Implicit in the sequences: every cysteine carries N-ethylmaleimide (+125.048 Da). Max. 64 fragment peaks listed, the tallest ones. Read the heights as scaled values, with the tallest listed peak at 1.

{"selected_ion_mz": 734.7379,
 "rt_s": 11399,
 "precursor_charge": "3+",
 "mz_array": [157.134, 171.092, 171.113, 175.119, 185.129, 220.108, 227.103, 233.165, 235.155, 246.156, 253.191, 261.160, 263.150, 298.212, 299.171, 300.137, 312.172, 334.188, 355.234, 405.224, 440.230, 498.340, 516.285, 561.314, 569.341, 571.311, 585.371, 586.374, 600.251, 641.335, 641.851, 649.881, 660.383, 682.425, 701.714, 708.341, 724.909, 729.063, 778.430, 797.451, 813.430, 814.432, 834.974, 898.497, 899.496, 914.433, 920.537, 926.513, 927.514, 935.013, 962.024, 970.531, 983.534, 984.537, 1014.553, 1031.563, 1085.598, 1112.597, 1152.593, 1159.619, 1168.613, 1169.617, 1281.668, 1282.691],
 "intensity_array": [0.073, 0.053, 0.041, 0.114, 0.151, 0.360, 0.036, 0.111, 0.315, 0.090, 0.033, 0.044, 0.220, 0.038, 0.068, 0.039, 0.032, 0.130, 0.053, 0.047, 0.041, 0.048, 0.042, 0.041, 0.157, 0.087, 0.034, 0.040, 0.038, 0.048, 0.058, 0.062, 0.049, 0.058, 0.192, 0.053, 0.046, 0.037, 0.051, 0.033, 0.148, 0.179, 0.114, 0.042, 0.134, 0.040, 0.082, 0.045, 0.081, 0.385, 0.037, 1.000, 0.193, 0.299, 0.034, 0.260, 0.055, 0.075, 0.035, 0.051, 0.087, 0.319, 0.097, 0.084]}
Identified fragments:
m/z 175.119: y1 +R
m/z 246.156: y2 +A
m/z 649.881: y11^2+
m/z 778.430: y13^2+ +QE
m/z 834.974: y14^2+ +L
m/z 899.496: y15^2+ +E
m/z 935.013: y16^2+ +A
m/z 970.531: y17^2+ +A
m/z 263.150: b2 +[+26.0157]-VH
m/z 334.188: b3 +A
m/z 405.224: b4 +A
m/z 1014.553: b18^2+
m/z 569.341: y5-H2O
m/z 962.024: y17-NH3^2+
m/z 235.155: a2
m/z 729.063: prec-NH3^3+
Proposed sequence: [+26.0157]-VHAAELQELRQNLSVLEAR (less likely)
Neutral mass: 2201.192 Da

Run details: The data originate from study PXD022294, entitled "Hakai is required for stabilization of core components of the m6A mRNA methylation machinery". The biological material was derived from Drosophila melanogaster. Conditions of this sample: strain: S2R+; material: cells; genotype: control knockdown (lacZ dsRNA). Digestion enzyme: trypsin. Instrument: Q Exactive Plus (fragmentation by HCD).